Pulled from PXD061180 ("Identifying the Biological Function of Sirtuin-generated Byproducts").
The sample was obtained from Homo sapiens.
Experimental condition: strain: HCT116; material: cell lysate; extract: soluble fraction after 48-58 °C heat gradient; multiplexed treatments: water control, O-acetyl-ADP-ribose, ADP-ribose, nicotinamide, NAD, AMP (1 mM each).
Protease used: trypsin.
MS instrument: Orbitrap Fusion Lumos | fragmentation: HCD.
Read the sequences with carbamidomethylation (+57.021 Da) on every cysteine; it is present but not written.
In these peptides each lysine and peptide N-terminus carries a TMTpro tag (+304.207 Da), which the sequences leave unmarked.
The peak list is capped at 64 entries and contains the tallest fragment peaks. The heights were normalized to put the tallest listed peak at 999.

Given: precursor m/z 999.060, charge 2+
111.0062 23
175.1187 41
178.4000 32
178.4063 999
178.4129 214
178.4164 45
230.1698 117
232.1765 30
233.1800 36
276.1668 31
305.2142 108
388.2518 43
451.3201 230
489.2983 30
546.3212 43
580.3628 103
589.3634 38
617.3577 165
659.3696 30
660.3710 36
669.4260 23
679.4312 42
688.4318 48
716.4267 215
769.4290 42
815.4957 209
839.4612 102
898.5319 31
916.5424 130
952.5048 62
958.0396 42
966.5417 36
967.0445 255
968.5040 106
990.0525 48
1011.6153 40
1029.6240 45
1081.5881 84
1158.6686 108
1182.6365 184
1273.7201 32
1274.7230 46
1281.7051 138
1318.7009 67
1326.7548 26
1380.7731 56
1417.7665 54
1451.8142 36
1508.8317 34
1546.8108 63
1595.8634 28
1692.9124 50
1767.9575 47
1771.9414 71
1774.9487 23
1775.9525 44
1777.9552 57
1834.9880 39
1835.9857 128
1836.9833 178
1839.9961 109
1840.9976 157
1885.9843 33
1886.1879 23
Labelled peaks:
ion	m/z
tag ion	305.2142
y1	451.3201
b2	489.2983
b3	546.3212
y2	580.3628
a4	589.3634
b4	617.3577
y3	679.4312
a5	688.4318
b5	716.4267
b6	815.4957
y4	839.4612
b7-H2O	898.5319
b7	916.5424
y5	968.5040
precursor-H2O^2	990.0525
b8-H2O	1011.6153
b8	1029.6240
y6	1081.5881
b9	1158.6686
y7	1182.6365
y8	1281.7051
b10	1318.7009
y9	1380.7731
b11	1417.7665
y10	1451.8142
y11	1508.8317
b12	1546.8108
y12	1595.8634
Interpretation: PSGAVVTLECVEK
Confidence in the match: 90%
Modified residues: only the fixed ones
Intensity explained: 45%
Cleavages seen: 12 of 12
Source protein: Nitric oxide synthase-interacting protein (NOSIP, Q9Y314)
Location: 241-253
Species: Homo sapiens
Precursor neutral mass: 1996.105 Da
Residues the ladder does not order: none